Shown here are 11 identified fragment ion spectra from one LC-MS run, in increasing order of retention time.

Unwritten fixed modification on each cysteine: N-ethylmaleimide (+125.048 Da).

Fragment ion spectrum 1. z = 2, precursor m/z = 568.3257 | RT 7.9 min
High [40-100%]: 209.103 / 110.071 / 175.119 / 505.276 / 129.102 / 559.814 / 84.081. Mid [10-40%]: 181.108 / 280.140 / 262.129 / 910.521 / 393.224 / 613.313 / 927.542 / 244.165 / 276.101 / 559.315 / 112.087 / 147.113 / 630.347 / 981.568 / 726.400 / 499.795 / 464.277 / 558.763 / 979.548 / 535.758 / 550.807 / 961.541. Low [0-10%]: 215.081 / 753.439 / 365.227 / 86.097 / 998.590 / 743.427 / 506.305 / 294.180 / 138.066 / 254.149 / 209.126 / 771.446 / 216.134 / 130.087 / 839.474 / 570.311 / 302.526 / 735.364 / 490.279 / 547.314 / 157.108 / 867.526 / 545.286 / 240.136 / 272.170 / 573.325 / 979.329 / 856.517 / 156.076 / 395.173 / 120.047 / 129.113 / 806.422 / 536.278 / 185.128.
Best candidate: HAALLGGGQRR
Assignment confidence: 99%
Monoisotopic mass: 1134.6370 Da
Precursor mass error: -0.2 ppm
Cleavages seen: 7 of 10
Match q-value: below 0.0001
Observed mass: 1134.637 Da
Fragment annotation:
imm. L/I: 86.10
imm. H: 110.07
imm. R-17: 112.09
imm. R: 129.11
y1-18: 157.11
y1: 175.12
a2: 181.11
int. AL: 185.13
b2: 209.10
b3-18: 262.13
b3: 280.14
a4: 365.23
b4: 393.22
y9^2: 464.28
y10^2: 499.80
b5: 506.31
prec-18^2: 559.32
prec-17^2: 559.81
y5: 573.33
y6-17: 613.31
y6: 630.35
y7-17: 726.40
y7: 743.43
y8-17: 839.47
y8: 856.52
y9-17: 910.52
y9: 927.54
b10: 961.54
y10-17: 981.57
y10: 998.59

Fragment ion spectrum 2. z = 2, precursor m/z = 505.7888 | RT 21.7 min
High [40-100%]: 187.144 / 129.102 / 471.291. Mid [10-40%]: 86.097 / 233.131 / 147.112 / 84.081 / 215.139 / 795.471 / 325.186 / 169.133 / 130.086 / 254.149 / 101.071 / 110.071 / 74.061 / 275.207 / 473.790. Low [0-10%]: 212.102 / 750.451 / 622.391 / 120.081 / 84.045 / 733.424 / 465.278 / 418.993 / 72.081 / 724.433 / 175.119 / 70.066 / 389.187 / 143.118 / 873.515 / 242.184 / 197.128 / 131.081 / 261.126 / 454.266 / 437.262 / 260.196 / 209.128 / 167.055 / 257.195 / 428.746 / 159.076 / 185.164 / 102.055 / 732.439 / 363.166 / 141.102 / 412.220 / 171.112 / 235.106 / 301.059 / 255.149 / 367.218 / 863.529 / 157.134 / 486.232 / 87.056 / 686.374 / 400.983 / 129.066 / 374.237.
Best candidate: M(+15.99)LQSFIKK
Assignment confidence: 99%
Monoisotopic mass: 1009.5630 Da
Precursor mass error: +0.0 ppm
Cleavages seen: 5 of 7
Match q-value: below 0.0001
Observed mass: 1009.563 Da
Fragment annotation:
imm. Q-17: 84.05
imm. K-17: 84.08
imm. L/I: 86.10
imm. Q: 101.07
imm. F: 120.08
y1-18: 129.10
y1-17: 130.09
y1: 147.11
b2-64: 197.13
a2: 233.13
y2-18: 257.20
b2: 261.13
y2: 275.21
b3-64: 325.19
int. QSF: 363.17
y6-17^2: 367.22
b3: 389.19
b4-64: 412.22
prec-64^2: 473.79
y5: 622.39
y6-18: 732.44
y6-17: 733.42
y6: 750.45
y7: 863.53

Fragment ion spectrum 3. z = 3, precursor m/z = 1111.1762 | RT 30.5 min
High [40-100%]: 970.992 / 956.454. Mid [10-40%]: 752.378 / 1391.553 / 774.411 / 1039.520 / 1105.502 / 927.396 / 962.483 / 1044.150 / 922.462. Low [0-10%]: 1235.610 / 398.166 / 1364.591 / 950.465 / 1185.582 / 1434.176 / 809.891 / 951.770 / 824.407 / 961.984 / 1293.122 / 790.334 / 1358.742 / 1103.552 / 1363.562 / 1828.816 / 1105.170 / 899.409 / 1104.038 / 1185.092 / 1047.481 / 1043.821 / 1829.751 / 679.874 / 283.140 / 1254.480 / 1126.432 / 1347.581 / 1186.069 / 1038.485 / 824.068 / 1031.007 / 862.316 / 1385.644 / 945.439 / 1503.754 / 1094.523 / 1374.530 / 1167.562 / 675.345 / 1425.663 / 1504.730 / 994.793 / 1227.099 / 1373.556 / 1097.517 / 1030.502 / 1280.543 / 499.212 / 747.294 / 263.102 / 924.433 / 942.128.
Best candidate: SDFDPGQDTYQHPPKDSSGQRVDVSPTSQR
Assignment confidence: 90%
Monoisotopic mass: 3330.5137 Da
Precursor mass error: -2.1 ppm
Cleavages seen: 14 of 29
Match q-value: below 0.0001
Observed mass: 3330.507 Da
Fragment annotation:
int. DF: 263.10
int. PGQ: 283.14
int. DPGQ: 398.17
int. PGQDT: 499.21
y6: 675.35
b7: 747.29
y14^2: 752.38
y7: 774.41
y15^2: 809.89
b8: 862.32
y17^2: 922.46
y18-18^2: 961.98
y18-17^2: 962.48
y18^2: 970.99
y19-18^2: 1030.50
y19-17^2: 1031.01
y19^2: 1039.52
y28^3: 1043.82
y28^3 iso1: 1044.15
y20^2: 1103.55
prec-18^3: 1105.17
prec-17^3: 1105.50
b10: 1126.43
y21^2: 1185.09
y22-17^2: 1227.10
y22^2: 1235.61
b11: 1254.48
y23^2: 1293.12
a12: 1363.56
b12-18: 1373.56
b12-17: 1374.53
y25^2: 1385.64
b12: 1391.55
y26-17^2: 1425.66
y26^2: 1434.18
y14: 1503.75

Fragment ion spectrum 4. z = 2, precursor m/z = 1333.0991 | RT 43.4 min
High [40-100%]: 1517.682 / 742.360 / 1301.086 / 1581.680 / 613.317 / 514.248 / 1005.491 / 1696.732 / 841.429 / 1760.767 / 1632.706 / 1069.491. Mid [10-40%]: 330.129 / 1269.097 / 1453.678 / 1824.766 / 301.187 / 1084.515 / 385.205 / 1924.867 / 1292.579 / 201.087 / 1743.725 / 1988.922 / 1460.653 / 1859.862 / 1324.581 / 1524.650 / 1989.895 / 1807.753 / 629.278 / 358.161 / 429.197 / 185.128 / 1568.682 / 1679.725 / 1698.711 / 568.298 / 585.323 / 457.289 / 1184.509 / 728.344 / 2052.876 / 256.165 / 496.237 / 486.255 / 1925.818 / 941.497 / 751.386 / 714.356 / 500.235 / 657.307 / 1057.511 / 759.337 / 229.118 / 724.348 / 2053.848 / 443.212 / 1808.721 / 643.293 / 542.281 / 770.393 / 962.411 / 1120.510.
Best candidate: ALAEEVEVQDGPNEDGNM(+15.99)FM(+15.99)RPGK
Assignment confidence: 99%
Monoisotopic mass: 2664.1796 Da
Precursor mass error: +1.5 ppm
Cleavages seen: 14 of 23
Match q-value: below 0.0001
Observed mass: 2664.184 Da
Fragment annotation:
b2: 185.13
int. AE: 201.09
int. EV: 229.12
b3: 256.17
y3: 301.19
int. AEE: 330.13
int. EEV: 358.16
b4: 385.21
int. AEEV: 429.20
int. LAEE: 443.21
y4: 457.29
a5: 486.26
b5-18: 496.24
b5: 514.25
a6: 585.32
b6: 613.32
b7-18: 724.35
b7: 742.36
y6: 751.39
b8: 841.43
y17^2: 962.41
y9-64: 1005.49
y9: 1069.49
b10: 1084.52
y10: 1184.51
prec-17^2: 1324.58
y13-64: 1460.65
y14-64: 1517.68
y13: 1524.65
y14: 1581.68
y15-64: 1632.71
y16-64: 1760.77
y16-17: 1807.75
y16: 1824.77
y18: 2052.88

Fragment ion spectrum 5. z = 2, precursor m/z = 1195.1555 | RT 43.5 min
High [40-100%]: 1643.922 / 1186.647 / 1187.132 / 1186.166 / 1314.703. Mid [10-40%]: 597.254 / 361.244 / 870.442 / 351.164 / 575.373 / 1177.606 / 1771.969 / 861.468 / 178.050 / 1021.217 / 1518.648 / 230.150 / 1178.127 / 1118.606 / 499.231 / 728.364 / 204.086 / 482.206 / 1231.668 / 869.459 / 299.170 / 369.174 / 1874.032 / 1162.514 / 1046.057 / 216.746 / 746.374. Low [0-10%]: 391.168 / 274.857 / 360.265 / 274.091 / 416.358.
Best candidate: QVASMTKPTTIIEKNGDTITIK
Assignment confidence: 90%
Monoisotopic mass: 2388.2934 Da
Precursor mass error: +1.3 ppm
Cleavages seen: 7 of 21
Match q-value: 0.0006
Observed mass: 2388.296 Da
Fragment annotation:
int. TK: 230.15
b3: 299.17
y3: 361.24
b4-17: 369.17
b5-18: 499.23
y5: 575.37
b7-18: 728.36
b7: 746.37
y8: 861.47
y19^2: 1046.06
y10: 1118.61
prec-18^2: 1186.17
prec-17^2: 1186.65
y11: 1231.67
y15: 1643.92

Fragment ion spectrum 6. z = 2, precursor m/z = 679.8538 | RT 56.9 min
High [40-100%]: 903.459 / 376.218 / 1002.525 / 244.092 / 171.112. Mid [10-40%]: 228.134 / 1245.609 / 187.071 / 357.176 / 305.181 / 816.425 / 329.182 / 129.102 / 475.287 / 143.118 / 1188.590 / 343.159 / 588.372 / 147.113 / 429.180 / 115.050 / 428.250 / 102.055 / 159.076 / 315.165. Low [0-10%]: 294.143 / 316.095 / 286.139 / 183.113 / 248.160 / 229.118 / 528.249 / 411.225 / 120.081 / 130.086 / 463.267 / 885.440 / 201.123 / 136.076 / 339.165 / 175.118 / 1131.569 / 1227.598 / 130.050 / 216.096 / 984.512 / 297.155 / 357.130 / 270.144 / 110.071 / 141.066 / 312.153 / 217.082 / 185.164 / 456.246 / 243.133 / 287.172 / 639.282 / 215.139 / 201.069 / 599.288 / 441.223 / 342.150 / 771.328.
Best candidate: LGGEVSCLVAGTK
Assignment confidence: 99%
Monoisotopic mass: 1357.6912 Da
Precursor mass error: +1.4 ppm
Cleavages seen: 12 of 12
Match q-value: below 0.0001
Observed mass: 1357.693 Da
Fragment annotation:
imm. E: 102.06
int. GG: 115.05
y1-18: 129.10
y1-17: 130.09
int. GT-18: 141.07
a2: 143.12
y1: 147.11
int. GT: 159.08
b2: 171.11
int. GE: 187.07
int. EV-28: 201.12
b3: 228.13
int. EV: 229.12
int. GGE: 244.09
y2: 248.16
int. GEV: 286.14
y3-18: 287.17
y3: 305.18
int. SC: 316.10
a4: 329.18
b4-18: 339.17
int. CL: 342.15
int. GGEV: 343.16
b4: 357.18
y4: 376.22
a5: 428.25
int. SCL: 429.18
b5: 456.25
y5: 475.29
int. VSCL: 528.25
y6: 588.37
b7: 771.33
y7: 816.43
y8-18: 885.44
y8: 903.46
y9-18: 984.51
y9: 1002.53
y10: 1131.57
y11: 1188.59
y12-18: 1227.60
y12: 1245.61

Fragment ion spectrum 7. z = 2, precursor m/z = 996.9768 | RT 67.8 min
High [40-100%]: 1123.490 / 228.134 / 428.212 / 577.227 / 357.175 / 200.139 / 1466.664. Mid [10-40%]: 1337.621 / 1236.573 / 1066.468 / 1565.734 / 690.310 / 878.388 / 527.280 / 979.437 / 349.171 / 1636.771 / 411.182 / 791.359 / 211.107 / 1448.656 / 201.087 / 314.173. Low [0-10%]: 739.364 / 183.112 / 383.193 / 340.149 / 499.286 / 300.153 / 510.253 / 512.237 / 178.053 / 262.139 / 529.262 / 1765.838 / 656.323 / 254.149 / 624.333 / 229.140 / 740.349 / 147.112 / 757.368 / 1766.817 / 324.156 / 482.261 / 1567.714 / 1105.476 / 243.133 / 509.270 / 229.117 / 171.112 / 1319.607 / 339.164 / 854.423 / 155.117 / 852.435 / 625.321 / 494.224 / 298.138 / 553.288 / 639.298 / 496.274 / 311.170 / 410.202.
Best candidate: NLEAVETLGSTSTICSDK
Assignment confidence: 99%
Monoisotopic mass: 1991.9358 Da
Precursor mass error: +1.7 ppm
Cleavages seen: 16 of 17
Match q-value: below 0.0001
Observed mass: 1991.939 Da
Fragment annotation:
y1: 147.11
int. AV: 171.11
a2: 200.14
int. EA: 201.09
b2-17: 211.11
b2: 228.13
int. VE: 229.12
b2 iso1: 229.14
int. LE: 243.13
y2: 262.14
int. EAV: 300.15
b3-18: 339.16
b3-17: 340.15
y3: 349.17
b3: 357.18
b4-18: 410.20
b4-17: 411.18
b4: 428.21
a5: 499.29
b5-18: 509.27
b5-17: 510.25
b5: 527.28
y4: 577.23
b6-17: 639.30
b6: 656.32
y5: 690.31
b7-18: 739.36
b7-17: 740.35
b7: 757.37
y6: 791.36
b8-18: 852.44
y7: 878.39
y8: 979.44
y9: 1066.47
y10-18: 1105.48
y10: 1123.49
y11: 1236.57
y12-18: 1319.61
y12: 1337.62
y13-18: 1448.66
y13: 1466.66
y14: 1565.73
y15: 1636.77

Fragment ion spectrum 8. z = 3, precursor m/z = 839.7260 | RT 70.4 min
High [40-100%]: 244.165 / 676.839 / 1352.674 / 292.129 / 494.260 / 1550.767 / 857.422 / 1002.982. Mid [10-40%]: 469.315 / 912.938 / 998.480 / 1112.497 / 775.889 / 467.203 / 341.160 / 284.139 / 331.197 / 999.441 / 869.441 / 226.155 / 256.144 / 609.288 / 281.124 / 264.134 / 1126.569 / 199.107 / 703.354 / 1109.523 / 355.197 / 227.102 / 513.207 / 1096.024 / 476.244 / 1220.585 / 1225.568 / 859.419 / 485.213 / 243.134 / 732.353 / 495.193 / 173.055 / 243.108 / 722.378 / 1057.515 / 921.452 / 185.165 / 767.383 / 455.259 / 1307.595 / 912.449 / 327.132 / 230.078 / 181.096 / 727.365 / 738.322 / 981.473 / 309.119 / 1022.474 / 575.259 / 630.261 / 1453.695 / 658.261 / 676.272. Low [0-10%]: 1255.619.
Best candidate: GDGPWYQYPTPEKEFIDYSPK
Assignment confidence: 99%
Monoisotopic mass: 2516.1536 Da
Precursor mass error: +1.0 ppm
Cleavages seen: 18 of 20
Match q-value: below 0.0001
Observed mass: 2516.156 Da
Fragment annotation:
b2: 173.06
int. PT-18: 181.10
int. PT: 199.11
y2-18: 226.16
int. PE: 227.10
b3: 230.08
y2: 244.17
int. PW-28: 256.14
int. YQ-28: 264.13
int. PW: 284.14
int. YQ: 292.13
b4-18: 309.12
b4: 327.13
y3: 331.20
int. GPW: 341.16
int. PEK: 355.20
y4-18: 476.24
a5: 485.21
y4: 494.26
b5-18: 495.19
b5: 513.21
int. PWYQ: 575.26
y5: 609.29
b6-18: 658.26
b6: 676.27
y11^2: 676.84
y6: 722.38
y12^2: 727.37
int. PWYQY: 738.32
y13-17^2: 767.38
y13^2: 775.89
y14^2: 857.42
y7: 869.44
y15-18^2: 912.45
y15-17^2: 912.94
y15^2: 921.45
y8: 998.48
y16^2: 1002.98
y17^2: 1096.02
y9: 1126.57
y10: 1255.62
y11: 1352.67
y13: 1550.77

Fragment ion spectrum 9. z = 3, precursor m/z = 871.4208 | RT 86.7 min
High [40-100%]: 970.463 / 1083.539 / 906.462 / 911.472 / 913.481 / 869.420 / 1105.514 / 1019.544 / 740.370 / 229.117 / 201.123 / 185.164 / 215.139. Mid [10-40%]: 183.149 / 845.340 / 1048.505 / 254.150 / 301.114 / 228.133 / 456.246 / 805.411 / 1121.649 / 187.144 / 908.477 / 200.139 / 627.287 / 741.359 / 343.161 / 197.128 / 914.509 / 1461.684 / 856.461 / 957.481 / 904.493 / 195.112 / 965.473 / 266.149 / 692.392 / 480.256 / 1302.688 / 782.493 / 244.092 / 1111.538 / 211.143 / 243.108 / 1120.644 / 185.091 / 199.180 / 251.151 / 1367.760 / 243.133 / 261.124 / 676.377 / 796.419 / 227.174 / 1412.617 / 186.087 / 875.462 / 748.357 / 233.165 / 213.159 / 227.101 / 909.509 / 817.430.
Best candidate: GQDLGDTTTLEDPSVITEIM(+15.99)SAFR
Assignment confidence: 90%
Monoisotopic mass: 2611.2323 Da
Precursor mass error: +3.2 ppm
Cleavages seen: 9 of 23
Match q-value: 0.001
Observed mass: 2611.241 Da
Fragment annotation:
b2: 186.09
b3: 301.11
y4: 480.26
y5: 627.29
y6-64: 676.38
y6: 740.37
y13^2: 741.36
y7: 869.42
y8-64: 906.46
y8: 970.46
y9-64: 1019.54
y9: 1083.54
b14-18: 1412.62

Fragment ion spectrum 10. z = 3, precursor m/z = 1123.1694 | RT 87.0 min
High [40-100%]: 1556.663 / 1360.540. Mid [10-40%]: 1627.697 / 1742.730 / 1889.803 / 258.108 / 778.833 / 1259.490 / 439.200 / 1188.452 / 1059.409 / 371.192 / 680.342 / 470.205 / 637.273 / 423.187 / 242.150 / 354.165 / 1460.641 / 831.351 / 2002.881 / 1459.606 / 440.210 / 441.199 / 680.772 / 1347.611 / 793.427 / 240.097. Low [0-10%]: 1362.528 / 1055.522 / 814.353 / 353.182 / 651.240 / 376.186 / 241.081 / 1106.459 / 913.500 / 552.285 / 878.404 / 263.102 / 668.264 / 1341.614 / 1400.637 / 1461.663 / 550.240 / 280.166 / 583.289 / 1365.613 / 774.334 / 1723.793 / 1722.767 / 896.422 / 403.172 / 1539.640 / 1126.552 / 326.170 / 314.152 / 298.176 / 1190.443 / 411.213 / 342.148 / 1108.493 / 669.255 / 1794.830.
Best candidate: QELSCPLCLQLFDAPVTAECGHSFCR
Assignment confidence: 99%
Monoisotopic mass: 3366.4818 Da
Precursor mass error: +1.4 ppm
Cleavages seen: 19 of 25
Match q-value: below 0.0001
Observed mass: 3366.486 Da
Fragment annotation:
b2-18: 240.10
b2-17: 241.08
int. LQ: 242.15
b2: 258.11
int. FD: 263.10
int. PVT-18: 280.17
int. PVT: 298.18
int. LC-28: 314.15
int. LC: 342.15
b3-18: 353.18
b3-17: 354.17
b3: 371.19
int. LFD: 376.19
y2: 403.17
int. CPL: 439.20
b4-18: 440.21
b4-17: 441.20
int. CLQ: 470.21
y3: 550.24
int. PLCL: 552.29
int. LCLQ: 583.29
y4: 637.27
b5-18: 668.26
b5-17: 669.26
int. PLCLQ: 680.34
y10^2: 680.77
y5: 774.33
y12^2: 778.83
int. PLCLQL: 793.43
y13^2: 814.35
y6: 831.35
b7-18: 878.40
b7: 896.42
y7: 1059.41
b8-18: 1106.46
y8: 1188.45
y9: 1259.49
y21^2: 1341.61
b10-18: 1347.61
y10: 1360.54
b10: 1365.61
y11: 1459.61
b11-17: 1461.66
y12-17: 1539.64
y12: 1556.66
y13: 1627.70
b13-18: 1722.77
y14: 1742.73
y15: 1889.80
y16: 2002.88

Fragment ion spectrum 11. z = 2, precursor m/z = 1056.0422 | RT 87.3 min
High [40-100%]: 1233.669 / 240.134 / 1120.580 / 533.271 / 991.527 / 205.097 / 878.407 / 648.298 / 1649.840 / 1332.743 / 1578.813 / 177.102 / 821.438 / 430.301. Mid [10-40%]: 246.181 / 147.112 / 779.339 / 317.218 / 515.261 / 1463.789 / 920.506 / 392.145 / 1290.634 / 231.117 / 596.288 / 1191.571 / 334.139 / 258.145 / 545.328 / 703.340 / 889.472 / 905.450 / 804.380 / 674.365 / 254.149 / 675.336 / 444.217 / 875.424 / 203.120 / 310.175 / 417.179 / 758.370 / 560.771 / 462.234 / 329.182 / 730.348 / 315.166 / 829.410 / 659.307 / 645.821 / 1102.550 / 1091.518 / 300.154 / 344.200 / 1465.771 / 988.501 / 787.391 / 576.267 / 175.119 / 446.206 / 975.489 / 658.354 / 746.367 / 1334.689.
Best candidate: GFEKADMVIEAVFEDLAVK
Assignment confidence: 99%
Monoisotopic mass: 2110.0656 Da
Precursor mass error: +2.0 ppm
Cleavages seen: 17 of 18
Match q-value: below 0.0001
Observed mass: 2110.070 Da
Fragment annotation:
y1: 147.11
a2: 177.10
int. MV-28: 203.12
b2: 205.10
int. MV: 231.12
int. EK-18: 240.13
y2: 246.18
int. EK: 258.15
int. EAV: 300.15
int. KAD: 315.17
y3: 317.22
int. EKA: 329.18
b3: 334.14
int. MVI: 344.20
int. FED: 392.15
int. ADMV: 417.18
y4: 430.30
int. KADM: 446.21
b4: 462.23
b5-18: 515.26
b5: 533.27
y5: 545.33
b10^2: 560.77
b11^2: 596.29
b12^2: 645.82
b6: 648.30
y12-17^2: 658.35
y6: 674.37
b7: 779.34
y7: 821.44
b8: 878.41
y16^2: 889.47
y8: 920.51
y10: 1120.58
b11: 1191.57
y11: 1233.67
b12: 1290.63
y12: 1332.74
y13: 1463.79
y14: 1578.81
y15: 1649.84

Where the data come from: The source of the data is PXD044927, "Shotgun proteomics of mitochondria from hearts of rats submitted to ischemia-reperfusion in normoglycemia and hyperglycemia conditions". Organism of origin: Rattus norvegicus. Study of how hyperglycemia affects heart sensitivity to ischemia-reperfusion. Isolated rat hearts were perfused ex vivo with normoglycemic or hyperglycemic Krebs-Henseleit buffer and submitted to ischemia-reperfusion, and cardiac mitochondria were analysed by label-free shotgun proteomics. Recorded for this sample: material: cardiac mitochondria; treatment: ex vivo ischemia-reperfusion; medium: hyperglycemic Krebs-Henseleit buffer. Enzymatic digestion was performed using trypsin. Note that the instrument was Q Exactive HF.